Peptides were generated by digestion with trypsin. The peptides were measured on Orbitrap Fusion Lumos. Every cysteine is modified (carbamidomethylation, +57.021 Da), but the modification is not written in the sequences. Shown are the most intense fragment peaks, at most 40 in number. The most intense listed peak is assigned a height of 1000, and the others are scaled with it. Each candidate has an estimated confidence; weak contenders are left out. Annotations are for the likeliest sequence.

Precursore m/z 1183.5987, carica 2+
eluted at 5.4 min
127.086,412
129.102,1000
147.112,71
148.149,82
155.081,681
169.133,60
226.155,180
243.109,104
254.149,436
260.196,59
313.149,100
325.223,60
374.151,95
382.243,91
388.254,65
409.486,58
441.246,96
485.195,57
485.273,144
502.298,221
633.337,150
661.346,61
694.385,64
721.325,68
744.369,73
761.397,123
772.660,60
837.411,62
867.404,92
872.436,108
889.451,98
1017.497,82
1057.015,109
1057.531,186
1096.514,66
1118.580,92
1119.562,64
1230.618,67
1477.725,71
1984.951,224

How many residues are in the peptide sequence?
It has 24 residues.

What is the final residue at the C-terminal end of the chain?
It is lysine (K).

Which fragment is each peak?
  147.112 y1
  260.196 y2
  388.254 y3
  502.298 y4
  633.337 y5
  761.397 y6
  889.451 y7
  1017.497 y8
  1984.951 y20
  1057.015 y21 2+
  155.081 b2
  254.149 b3
  382.243 b4
  694.385 b8
  1477.725 b17
  129.102 y1-H2O
  485.273 y4-NH3
  744.369 y6-NH3
  872.436 y7-NH3
  1230.618 b15-H2O
  127.086 a2
  226.155 a3
  243.109 int NQ
  313.149 int PTGG
  325.223 int PVK
  374.151 int QMN

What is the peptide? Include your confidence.
GPVKPTGGPGGGGTQTQQQMNQLK
Reliability: almost certain

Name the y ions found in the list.
y1, y2, y3, y4, y5, y6, y7, y8, y20 and y21.

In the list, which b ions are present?
b2, b3, b4, b8 and b17.

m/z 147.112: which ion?
The ion observed at m/z 147.112 is y1. It represents the last residue (K), charge 1+.